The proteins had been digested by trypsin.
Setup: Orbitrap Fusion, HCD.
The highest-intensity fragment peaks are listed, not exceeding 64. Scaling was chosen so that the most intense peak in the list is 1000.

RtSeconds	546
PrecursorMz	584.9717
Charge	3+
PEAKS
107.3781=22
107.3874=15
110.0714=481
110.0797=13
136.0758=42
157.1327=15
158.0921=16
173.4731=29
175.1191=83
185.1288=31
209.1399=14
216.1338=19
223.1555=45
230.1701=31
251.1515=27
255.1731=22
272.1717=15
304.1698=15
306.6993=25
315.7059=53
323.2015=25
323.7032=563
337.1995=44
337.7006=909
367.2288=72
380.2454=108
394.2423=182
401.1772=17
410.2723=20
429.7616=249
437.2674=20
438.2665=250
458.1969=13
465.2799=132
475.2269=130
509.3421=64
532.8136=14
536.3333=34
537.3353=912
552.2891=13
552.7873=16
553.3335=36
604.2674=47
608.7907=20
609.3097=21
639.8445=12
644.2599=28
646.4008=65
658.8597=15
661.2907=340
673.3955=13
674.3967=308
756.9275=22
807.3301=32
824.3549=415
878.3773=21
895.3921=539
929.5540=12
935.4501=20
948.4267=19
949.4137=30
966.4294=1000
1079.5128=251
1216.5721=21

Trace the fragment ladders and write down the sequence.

Precursor m/z 584.9717, charge 3+, neutral mass 1751.893 Da.

With water plus a proton (19.018) as the starting point, the y ladder from the C-terminus reads:
y1 175.1191: +156.1013 = R
y? 475.2269: +300.1078 = possibly H + Y, or N + W
y? 604.2674: +129.0405 = E
y? 661.2907: +57.0233 = G
y? 824.3549: +163.0642 = Y
y? 895.3921: +71.0372 = A
y? 966.4294: +71.0373 = A
y? 1079.5128: +113.0834 = L/I
y? 1216.5721: +137.0593 = H
Interval from the last y ion to the full peptide (MH+): 536.33 = a gap, left open

The b ladder begins at 1.007 (a proton) and is read from the N-terminus:
b1 367.2288: +366.2215 = H with the terminal +229.16
b2 438.2665: +71.0377 = A
b3 537.3353: +99.0688 = V
b4 674.3967: +137.0614 = H
b? 929.5540: +255.1573 = possibly R + V

The steps fix (+229.16)-HAVHLAAYGE[gap 300.1078]R, where a mass stands for residues that they leave open. L is written for L/I.

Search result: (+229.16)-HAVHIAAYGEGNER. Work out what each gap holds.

The gap of 300.1078 is GNE, calculated 300.107.
Total: 1751.891 Da calculated, 1751.893 Da from the precursor.

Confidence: 99%
Peak labels: 110.0714 -> Imm-H; 136.0758 -> Imm-Y; 157.1327 -> internal IA-CO; 158.0921 -> y1-NH3; 175.1191 -> y1; 185.1288 -> internal IA; 223.1555 -> internal HI-CO; 230.1701 -> intact tag; 251.1515 -> internal HI; 337.7006 -> b4++; 367.2288 -> b1; 394.2423 -> b5++; 401.1772 -> y3-NH3; 410.2723 -> a2; 429.7616 -> b6++; 438.2665 -> b2; 458.1969 -> y4-NH3; 465.2799 -> b7++; 475.2269 -> y4; 509.3421 -> a3; 537.3353 -> b3; 604.2674 -> y5; 608.7907 -> y11++; 639.8445 -> b10++; 644.2599 -> y6-NH3; 646.4008 -> a4; 661.2907 -> y6; 674.3967 -> b4; 807.3301 -> y7-NH3; 824.3549 -> y7; 895.3921 -> y8; 929.5540 -> b7; 948.4267 -> y9-H2O; 966.4294 -> y9; 1079.5128 -> y10; 1216.5721 -> y11